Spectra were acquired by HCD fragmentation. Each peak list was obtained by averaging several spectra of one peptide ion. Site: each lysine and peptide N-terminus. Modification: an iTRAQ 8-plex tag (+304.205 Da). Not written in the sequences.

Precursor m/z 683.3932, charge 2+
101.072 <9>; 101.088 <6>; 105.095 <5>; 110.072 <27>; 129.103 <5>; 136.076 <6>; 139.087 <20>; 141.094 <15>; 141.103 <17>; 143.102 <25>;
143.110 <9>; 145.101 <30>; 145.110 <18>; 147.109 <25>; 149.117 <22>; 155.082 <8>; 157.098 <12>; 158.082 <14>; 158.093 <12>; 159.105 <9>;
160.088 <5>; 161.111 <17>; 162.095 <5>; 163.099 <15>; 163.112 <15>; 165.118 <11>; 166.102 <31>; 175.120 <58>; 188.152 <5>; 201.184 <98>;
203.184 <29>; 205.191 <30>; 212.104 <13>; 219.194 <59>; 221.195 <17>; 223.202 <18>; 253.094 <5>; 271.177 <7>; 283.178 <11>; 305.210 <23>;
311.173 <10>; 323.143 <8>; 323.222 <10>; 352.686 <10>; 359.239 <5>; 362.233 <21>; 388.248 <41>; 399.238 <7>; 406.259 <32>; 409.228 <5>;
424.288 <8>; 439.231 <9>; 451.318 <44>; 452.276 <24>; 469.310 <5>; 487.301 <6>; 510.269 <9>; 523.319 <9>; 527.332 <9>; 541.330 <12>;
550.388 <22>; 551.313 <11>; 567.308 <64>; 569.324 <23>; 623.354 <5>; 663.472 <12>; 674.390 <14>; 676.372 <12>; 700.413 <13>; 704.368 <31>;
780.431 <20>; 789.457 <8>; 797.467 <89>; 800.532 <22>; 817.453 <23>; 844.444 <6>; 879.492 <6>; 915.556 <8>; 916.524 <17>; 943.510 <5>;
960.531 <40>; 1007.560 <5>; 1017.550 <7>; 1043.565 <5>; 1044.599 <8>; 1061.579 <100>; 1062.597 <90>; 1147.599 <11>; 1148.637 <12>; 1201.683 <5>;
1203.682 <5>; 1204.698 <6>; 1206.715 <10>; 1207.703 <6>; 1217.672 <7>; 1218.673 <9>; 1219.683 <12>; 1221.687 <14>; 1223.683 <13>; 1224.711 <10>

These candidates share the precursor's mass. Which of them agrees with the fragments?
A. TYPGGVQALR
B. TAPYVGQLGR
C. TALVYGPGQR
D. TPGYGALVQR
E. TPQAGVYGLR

(A)
Count of matched b and y ions: 12 for A, 3 for B, 3 for C, 4 for D and 3 for E.

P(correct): 99%
Ion assignments: y1 +R 175.120, y3 +AL 359.239, y4 +Q 487.301, y7 +GGV 700.413, y8 +P 797.467, y8^2 399.238, y9 +Y 960.531, b1 +T 406.259, b2 +Y 569.324, b5 +PGG 780.431, b6 +V 879.492, b7 +Q 1007.560, y1-NH3 158.093, y2-NH3 271.177, y9-NH3 943.510, b2-H2O 551.313, a2 541.330, p-H2O^2 674.390, int(PGG) 212.104, int(PGGV) 311.173, int(PGGVQ) 439.231, int(PGGVQA) 510.269, imm Q 101.072, imm Y 136.076, whole tag 305.210